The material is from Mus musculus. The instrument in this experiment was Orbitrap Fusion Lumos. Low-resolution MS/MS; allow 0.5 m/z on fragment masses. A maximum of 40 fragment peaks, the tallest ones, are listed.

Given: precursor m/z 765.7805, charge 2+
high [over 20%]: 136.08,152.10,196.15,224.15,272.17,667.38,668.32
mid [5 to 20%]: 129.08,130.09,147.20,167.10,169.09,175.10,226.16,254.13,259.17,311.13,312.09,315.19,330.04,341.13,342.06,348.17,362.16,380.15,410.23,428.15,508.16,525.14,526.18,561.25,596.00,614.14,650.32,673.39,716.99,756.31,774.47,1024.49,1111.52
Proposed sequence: GS[+79.9663]PSSYTSASSS[+79.9663]PR (0.70); or GSPSS[+79.9663]YTSASSS[+79.9663]PR (0.10); or GSPS[+79.9663]SYTSASSS[+79.9663]PR (0.10)
Localization is not certain.
From protein: Epsin-3 (Epn3, Q91W69)
Location: 174-187
Annotation, assuming the first:
136.08 immonium Y
175.10 y1
224.15 b3-H3PO4
254.13 y2-H2O
272.17 y2
311.13 b4-H3PO4
341.13 y3-H3PO4
428.15 y4-H3PO4
508.16 y4-H2O
561.25 b6-H3PO4
673.39 y7-H3PO4
716.99 parent-H3PO4^2
774.47 y8-H3PO4
1024.49 y10-H3PO4
1111.52 y11-H3PO4